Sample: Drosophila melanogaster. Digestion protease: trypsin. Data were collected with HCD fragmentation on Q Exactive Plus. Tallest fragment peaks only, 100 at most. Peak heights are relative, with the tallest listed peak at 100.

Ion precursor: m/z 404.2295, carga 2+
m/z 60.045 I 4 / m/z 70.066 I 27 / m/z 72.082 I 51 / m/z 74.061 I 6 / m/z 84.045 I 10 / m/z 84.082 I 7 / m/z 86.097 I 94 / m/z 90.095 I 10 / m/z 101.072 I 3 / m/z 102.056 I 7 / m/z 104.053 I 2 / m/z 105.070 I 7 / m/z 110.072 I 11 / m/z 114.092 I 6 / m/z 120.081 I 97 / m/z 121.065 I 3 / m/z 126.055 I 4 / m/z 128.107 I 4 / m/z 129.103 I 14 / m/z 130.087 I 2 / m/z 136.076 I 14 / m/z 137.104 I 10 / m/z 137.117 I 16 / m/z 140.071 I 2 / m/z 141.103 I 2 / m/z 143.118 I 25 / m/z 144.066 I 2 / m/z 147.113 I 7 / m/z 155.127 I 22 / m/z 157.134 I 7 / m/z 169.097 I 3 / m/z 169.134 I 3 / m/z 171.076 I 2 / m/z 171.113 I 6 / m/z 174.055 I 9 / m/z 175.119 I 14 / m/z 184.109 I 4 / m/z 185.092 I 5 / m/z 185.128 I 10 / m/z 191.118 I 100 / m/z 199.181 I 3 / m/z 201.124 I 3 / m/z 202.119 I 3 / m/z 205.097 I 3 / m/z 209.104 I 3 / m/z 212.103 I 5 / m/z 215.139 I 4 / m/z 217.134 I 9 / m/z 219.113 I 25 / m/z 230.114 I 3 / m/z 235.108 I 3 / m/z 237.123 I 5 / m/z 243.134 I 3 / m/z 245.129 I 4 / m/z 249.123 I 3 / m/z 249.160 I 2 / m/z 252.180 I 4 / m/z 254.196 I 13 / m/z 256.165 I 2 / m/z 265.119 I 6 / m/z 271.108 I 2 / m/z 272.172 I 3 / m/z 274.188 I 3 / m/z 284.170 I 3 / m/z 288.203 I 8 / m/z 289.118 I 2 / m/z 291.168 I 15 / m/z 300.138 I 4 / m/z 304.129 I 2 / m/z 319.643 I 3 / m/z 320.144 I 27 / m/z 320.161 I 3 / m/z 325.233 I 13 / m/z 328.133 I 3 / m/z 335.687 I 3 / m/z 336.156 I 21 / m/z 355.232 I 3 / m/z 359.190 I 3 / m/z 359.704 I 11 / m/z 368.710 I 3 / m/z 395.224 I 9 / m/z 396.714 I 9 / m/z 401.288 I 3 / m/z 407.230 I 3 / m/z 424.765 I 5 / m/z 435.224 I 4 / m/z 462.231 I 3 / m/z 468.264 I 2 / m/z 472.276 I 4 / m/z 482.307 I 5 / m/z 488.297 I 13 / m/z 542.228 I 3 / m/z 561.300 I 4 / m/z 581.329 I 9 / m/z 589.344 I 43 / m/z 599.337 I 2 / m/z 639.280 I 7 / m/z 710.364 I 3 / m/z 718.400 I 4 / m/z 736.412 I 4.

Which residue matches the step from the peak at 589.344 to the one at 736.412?
Peak-to-peak difference 147.068; matches phenylalanine (F), residue mass 147.068.

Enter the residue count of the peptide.
Peptide length = 7 residues.

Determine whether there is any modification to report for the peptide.
Yes, specifically a heavy SILAC label on K7.

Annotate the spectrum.
155.127 y1
254.196 y2
325.233 y3
488.297 y4
589.344 y5
736.412 y6
368.710 y6^2
219.113 b2
320.161 b3
137.117 y1-H2O
718.400 y6-H2O
359.704 y6-H2O^2
191.118 a2
395.224 p-H2O^2
143.118 internal AV-CO
171.113 internal AV
235.108 internal YA
237.123 internal TY-CO
249.123 internal FT
265.119 internal TY
336.156 internal TYA
435.224 internal TYAV
72.082 imm V
74.061 imm T
120.081 imm F
136.076 imm Y

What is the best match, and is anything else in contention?
1. AFTYAVK[Label:13C(6)15N(2)] (near certain, 99%)

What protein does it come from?
Transmembrane 9 superfamily member (TM9SF3, Q9VRN1), residues 122 to 128.

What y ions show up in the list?
y1, y2, y3, y4, y5 and y6.

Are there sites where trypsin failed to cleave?
Count: 0.